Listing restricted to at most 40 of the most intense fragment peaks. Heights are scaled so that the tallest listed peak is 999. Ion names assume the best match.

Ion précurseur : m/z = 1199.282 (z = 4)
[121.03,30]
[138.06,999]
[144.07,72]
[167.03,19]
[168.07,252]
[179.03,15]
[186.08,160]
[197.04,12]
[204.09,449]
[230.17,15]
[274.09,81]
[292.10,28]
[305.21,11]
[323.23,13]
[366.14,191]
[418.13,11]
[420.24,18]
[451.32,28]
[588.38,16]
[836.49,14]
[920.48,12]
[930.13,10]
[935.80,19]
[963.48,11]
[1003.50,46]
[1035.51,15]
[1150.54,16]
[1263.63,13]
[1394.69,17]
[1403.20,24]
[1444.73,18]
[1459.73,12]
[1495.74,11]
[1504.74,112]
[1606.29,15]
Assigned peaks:
y(1) 451.32
y(2) 588.38
y(4) 836.49
b(1) 420.24
b(5) 920.48
b(6) 1035.51
b(7) 1150.54
b(8) 1263.63
ox HexNAc fragment 138.06
ox HexNAc fragment 144.07
ox HexNAc-2H2O 168.07
ox HexNAc-H2O 186.08
ox HexNAc 204.09
ox HexHexNAc 366.14
Y0^3 935.80
Y1^3 1003.50
Y0^2 1403.20
Y1^2 1504.74
Y2^2 1606.29
intact tag 305.21
ID: [+304.2071]-DQC[+57.0215]IVDDITYNVNDTFHK[+304.2071], glycosylated (about 1988 Da of glycan, composition uncertain), taking the precursor as the M+1 isotope peak - probable, 90%

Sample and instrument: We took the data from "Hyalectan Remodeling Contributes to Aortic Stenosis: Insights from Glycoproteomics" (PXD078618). Organism: Homo sapiens. The sample: material: aortic valve leaflet; extract: guanidine HCl extract, glycopeptide enriched (HILIC-Z); multiplexed groups: control valve, noncalcified and calcified regions of diseased valve, pooled reference. The protease here was trypsin. The mass spectrometer used was Orbitrap Ascend, with HCD as the fragmentation method.